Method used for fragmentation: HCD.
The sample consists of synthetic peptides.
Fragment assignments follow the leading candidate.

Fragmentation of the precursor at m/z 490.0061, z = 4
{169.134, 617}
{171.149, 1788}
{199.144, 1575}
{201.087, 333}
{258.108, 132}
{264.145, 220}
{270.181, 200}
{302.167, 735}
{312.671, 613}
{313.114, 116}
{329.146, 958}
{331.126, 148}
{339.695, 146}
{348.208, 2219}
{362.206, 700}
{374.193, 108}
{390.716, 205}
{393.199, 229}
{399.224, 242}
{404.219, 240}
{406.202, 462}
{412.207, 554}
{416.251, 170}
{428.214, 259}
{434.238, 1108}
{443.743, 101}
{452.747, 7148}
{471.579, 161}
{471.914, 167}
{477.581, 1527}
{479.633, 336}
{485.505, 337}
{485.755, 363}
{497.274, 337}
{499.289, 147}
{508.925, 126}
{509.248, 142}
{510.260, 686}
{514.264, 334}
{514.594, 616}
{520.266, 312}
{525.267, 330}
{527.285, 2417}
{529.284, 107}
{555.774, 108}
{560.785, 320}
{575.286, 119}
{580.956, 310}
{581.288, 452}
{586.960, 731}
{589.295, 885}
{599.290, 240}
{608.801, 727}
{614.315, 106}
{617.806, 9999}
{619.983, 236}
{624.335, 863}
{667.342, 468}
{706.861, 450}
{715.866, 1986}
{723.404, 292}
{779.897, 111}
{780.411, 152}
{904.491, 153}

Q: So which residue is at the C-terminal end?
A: R = arginine.

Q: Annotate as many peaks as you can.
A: y13++ (617.806), y9++ (452.747), b5 (527.285), y15++ (715.866), a2 (171.149), b2 (199.144), y15+++ (477.581), internal AEQ (329.146), y12++ (589.295), b6 (624.335), y9+++ (302.167), y18+++ (586.960), y13-H2O++ (608.801), y10++ (510.260), y13+++ (412.207), y14++ (667.342), y15-H2O++ (706.861), precursor-H2O++++ iso1 (485.755), precursor-H2O++++ (485.505), internal AE (201.087), y11++ (560.785), y16+++ (520.266), b7 (723.404), internal VAEQ (428.214), b4 (399.224), y8++ (404.219), y19+++ (619.983), y12+++ (393.199), b3 (270.181), y9 (904.491), internal GGTD (331.126), a5 (499.289), internal EQ (258.108), y16++ (779.897), y11+++ (374.193)

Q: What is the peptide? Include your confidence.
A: VVAEQPVGGTDPPAHGGRGR, probability 99%

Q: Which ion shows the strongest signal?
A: What appears at m/z 617.806 is y13++, namely the last 13 residues (GGTDPPAHGGRGR), charge 2+.